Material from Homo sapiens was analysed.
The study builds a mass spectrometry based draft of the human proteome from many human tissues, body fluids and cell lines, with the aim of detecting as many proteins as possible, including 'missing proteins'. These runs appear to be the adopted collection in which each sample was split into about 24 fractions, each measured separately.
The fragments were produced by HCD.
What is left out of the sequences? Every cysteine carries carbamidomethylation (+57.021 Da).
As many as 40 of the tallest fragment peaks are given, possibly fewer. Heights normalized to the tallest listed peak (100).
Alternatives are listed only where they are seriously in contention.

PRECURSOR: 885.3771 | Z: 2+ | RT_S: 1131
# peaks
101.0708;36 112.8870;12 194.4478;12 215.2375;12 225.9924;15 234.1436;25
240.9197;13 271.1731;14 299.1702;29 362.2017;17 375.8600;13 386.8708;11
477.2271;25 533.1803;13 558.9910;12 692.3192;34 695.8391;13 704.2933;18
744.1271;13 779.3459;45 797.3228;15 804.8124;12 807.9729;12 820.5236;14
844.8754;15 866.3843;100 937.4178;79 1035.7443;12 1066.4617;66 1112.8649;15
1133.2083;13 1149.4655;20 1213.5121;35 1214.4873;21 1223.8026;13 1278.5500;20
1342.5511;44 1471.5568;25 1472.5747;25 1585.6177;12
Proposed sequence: IGQEEM(ox)EASSSQDQSK
Conf.: 99%
PTMs: oxidation on M6
Elemental formula: C68H112N20O33S
Monoisotopic mass: 1768.7421 Da
Precursor mass error: -1.4 ppm
Backbone bonds with an ion: 11 of 15
Protein: 182 kDa tankyrase-1-binding protein (TNKS1BP1, Q9C0C2)
Organism: Homo sapiens
Annotated peaks:
101.0708 Imm-Q
234.1436 y2
271.1731 a3
299.1702 b3
362.2017 y3
477.2271 y4
692.3192 y6
704.2933 b6
779.3459 y7
866.3843 y8
937.4178 y9
1066.4617 y10
1213.5121 y11
1342.5511 y12
1471.5568 y13